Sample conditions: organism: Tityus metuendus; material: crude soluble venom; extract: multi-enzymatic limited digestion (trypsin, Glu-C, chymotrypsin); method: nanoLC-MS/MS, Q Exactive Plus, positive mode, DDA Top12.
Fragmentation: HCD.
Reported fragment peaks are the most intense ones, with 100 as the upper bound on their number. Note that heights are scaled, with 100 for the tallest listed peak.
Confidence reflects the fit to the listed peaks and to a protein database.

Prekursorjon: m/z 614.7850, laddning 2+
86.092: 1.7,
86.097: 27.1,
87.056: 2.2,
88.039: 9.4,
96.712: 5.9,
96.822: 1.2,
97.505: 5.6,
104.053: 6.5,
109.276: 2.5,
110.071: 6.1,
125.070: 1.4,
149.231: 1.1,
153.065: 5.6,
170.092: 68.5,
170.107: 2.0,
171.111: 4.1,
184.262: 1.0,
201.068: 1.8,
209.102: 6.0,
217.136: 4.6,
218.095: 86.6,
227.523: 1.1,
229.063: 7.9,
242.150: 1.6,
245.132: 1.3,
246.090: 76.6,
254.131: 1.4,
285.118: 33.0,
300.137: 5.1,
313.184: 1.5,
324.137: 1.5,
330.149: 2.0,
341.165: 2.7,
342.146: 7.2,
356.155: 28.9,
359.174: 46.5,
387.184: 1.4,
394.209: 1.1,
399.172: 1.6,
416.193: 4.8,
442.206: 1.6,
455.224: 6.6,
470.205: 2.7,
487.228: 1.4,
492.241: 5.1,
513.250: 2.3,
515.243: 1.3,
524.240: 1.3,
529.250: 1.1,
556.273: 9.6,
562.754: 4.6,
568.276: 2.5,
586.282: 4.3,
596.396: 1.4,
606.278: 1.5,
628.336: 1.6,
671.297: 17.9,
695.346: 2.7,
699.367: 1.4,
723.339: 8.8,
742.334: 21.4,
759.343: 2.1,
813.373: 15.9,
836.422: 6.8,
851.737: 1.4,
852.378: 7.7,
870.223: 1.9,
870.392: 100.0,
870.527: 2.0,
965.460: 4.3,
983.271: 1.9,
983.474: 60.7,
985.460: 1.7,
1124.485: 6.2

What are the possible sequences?
NMLGAADTVAHE
Probability: 0.99

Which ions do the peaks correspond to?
{"y9": 870.392, "a2": 218.095, "b2": 246.090, "y10": 983.474, "b3": 359.174, "y2": 285.118, "y3": 356.155, "imm. L/I": 86.097, "y7": 742.334, "y6": 671.297, "y8": 813.373, "y5": 556.273, "imm. D": 88.039, "b2-NH3": 229.063, "y9-H2O": 852.378, "b3-NH3": 342.146, "y4": 455.224, "imm. M": 104.053, "imm. H": 110.071, "int. AH": 209.102, "y10++": 492.241, "b4": 416.193, "int. ML-CO": 217.136, "y10-H2O": 965.460, "int. LG": 171.111, "b3-H2O": 341.165, "b5-NH3": 470.205, "a1": 87.056, "b4-NH3": 399.172, "int. LGA": 242.150, "int. LGAA": 313.184, "b5": 487.228, "int. ADTV": 387.184, "int. ML": 245.132}

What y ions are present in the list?
y2, y3, y4, y5, y6, y7, y8, y9 and y10.

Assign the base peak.
That peak, m/z 870.392, is y9: the last 9 residues (GAADTVAHE), charge 1+.